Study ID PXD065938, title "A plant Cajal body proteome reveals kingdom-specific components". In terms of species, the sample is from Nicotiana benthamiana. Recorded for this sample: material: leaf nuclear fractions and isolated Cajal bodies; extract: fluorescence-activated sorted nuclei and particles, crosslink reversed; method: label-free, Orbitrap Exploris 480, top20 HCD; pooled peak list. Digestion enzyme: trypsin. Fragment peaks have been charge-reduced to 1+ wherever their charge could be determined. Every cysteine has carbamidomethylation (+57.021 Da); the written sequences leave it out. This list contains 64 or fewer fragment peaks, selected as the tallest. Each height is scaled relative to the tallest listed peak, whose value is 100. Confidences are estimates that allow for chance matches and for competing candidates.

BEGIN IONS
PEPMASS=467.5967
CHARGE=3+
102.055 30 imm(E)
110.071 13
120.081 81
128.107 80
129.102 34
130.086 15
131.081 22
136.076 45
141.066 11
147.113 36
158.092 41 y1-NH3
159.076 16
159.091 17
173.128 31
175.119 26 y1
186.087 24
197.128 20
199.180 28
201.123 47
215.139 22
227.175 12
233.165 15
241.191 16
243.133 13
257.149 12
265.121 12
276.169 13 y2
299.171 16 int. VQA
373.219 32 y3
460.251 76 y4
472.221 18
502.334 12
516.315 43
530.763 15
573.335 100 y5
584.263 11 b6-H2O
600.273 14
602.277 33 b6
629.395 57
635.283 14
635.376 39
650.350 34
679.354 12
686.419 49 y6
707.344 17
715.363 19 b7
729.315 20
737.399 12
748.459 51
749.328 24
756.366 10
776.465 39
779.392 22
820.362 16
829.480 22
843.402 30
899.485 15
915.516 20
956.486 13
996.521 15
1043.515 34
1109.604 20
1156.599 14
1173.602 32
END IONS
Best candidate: SSEVQALILSPTR (0.99)
Modifications: none
Formula: C60H105N17O21
Calculated monoisotopic mass: 1399.7671 Da
Precursor error: +0.8 ppm
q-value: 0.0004
Precursor neutral mass: 1399.768 Da
Order not fixed by the main ion series: S1-A6